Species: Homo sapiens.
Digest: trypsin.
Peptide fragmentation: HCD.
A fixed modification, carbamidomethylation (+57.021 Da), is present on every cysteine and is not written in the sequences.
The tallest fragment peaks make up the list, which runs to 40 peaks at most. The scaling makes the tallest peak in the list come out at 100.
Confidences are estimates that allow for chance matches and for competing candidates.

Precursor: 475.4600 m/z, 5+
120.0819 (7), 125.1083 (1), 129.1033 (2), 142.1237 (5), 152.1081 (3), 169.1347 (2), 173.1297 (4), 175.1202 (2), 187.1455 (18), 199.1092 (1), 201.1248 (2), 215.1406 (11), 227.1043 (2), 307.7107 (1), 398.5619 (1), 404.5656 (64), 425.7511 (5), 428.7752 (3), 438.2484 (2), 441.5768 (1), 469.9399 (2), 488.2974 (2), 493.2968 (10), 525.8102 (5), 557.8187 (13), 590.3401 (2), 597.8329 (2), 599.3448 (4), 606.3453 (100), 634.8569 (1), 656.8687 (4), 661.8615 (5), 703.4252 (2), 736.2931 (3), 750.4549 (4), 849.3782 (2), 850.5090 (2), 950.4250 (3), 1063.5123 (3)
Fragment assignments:
- F immonium, 120.0819
- y1, 175.1202
- a2, 187.1455
- b2, 215.1406
- y7^2, 425.7511
- y4, 488.2974
- y9^2, 525.8102
- y10-H2O^2, 590.3401
- y10^2, 599.3448
- y6, 703.4252
- b9, 950.4250
- b10, 1063.5123
Possible sequences:
1. TLGVHPDDDLLFTVFSKGQKR	0.99
Modified residues: none
Precursor error: +6.2 ppm
Intensity explained: 21%
Protein match: Plexin-A4 (PLXNA4, Q9HCM2)
Protein positions: 325-345
Organism: Homo sapiens